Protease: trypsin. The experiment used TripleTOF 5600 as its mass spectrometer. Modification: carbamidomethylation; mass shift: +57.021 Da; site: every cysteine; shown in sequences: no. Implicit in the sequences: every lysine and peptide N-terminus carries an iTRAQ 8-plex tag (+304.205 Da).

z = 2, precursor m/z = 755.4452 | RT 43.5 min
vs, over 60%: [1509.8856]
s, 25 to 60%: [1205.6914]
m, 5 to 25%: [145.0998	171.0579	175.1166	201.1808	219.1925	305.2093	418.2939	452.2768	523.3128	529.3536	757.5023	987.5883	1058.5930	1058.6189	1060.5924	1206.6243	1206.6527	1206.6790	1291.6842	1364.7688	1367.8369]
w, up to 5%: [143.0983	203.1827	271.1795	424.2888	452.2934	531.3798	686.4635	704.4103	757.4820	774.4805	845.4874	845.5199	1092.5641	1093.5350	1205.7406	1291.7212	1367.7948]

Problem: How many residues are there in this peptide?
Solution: It has 11 residues.

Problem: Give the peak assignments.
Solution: 175.1166: y1 +R, 686.4635: y6, 757.5023: y7 +A, 987.5883: y9 +TE, 1058.6189: y10 +A, 452.2768: b1 +F, 523.3128: b2 +A, 271.1795: y2-NH3, 424.2888: a1, 1509.8856: precursor

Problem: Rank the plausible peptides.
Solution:
1) FATEAAITILR (prob. 99%)

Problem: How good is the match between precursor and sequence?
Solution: The calculated m/z is 755.4507, so the error is -7.3 ppm.

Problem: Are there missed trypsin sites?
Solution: No site was missed.